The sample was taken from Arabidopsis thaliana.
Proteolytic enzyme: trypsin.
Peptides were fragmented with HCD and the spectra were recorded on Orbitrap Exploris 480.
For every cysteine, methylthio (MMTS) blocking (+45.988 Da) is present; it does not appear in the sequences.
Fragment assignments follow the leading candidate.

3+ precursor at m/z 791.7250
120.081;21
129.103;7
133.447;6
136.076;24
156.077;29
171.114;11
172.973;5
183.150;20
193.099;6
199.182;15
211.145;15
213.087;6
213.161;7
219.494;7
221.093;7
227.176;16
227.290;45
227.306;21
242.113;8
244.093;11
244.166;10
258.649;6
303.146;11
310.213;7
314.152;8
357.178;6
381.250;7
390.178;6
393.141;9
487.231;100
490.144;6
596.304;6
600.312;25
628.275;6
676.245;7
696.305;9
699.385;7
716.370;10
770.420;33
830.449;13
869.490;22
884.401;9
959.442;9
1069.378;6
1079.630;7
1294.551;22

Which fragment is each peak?
y1 +H = 156.077, y2 +F = 303.146, y3 +S = 390.178, y4 +P = 487.231, y5 +L = 600.312, y6 +V = 699.385, y7 +A = 770.420, y8 +V = 869.490, y10 +PL = 1079.630, b2 +LL = 227.176, b10 = 959.442, b13 +YGD = 1294.551, b9-H2O = 884.401, a2 = 199.182, internal VA = 171.114, internal PL-CO = 183.150, internal GY-CO = 193.099, internal PL = 211.145, internal DP = 213.087, internal LV = 213.161, internal GY = 221.093, internal PLV = 310.213, internal PLVA = 381.250, internal GYGD = 393.141, imm. F = 120.081, imm. Y = 136.076

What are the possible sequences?
LLSDDGDSVGYGDPLVAVLPSFH (confidence 0.99)